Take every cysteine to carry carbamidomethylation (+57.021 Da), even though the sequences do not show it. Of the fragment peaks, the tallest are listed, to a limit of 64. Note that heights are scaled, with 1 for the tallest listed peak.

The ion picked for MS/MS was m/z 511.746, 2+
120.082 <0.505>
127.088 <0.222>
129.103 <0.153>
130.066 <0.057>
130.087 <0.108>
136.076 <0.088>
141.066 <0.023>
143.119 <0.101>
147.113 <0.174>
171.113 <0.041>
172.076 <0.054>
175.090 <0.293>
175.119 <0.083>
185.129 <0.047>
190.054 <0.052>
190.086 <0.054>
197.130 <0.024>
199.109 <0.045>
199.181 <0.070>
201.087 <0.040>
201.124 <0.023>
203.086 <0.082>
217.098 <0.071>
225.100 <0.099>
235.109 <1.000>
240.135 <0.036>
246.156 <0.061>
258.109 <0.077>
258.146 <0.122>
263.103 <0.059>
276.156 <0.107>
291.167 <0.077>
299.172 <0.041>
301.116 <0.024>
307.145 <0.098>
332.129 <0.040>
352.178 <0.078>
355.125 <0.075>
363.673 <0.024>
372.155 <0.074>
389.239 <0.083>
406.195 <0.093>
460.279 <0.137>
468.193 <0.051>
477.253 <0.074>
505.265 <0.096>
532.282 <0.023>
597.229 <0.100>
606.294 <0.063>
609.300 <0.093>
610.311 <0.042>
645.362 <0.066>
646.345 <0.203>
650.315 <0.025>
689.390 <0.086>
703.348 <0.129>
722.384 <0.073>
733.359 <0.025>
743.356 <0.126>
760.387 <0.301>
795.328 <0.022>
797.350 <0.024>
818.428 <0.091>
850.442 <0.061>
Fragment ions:
* 147.113 = y1 +K
* 276.156 = y2 +E
* 389.239 = y3 +L
* 460.279 = y4 +A
* 646.345 = y6 +GE
* 760.387 = y7 +N
* 263.103 = b2 +DF
* 129.103 = y1-H2O
* 130.087 = y1-NH3
* 258.146 = y2-H2O
* 743.356 = y7-NH3
* 235.109 = a2
* 185.129 = AL internal
* 201.087 = EA internal
* 258.109 = GEA internal
* 301.116 = NGE internal
* 372.155 = NGEA internal
* 120.082 = immonium F
First choice: DFNGEALEK (99%)
PTMs: none; Formula: C44H67N11O17; Share of listed intensity explained: 51%; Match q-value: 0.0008; Order not fixed by the main ion series: D1-F2, G4-E5

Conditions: Sample organism: Arabidopsis thaliana. Experimental condition: strain: Col-0; genotype: wild type; material: seedlings (cotyledons); treatment: lincomycin; time: 6 days after sowing; extract: soluble protein fraction. The protein sample was treated with trypsin for digestion. Instrument for these spectra: Q Exactive.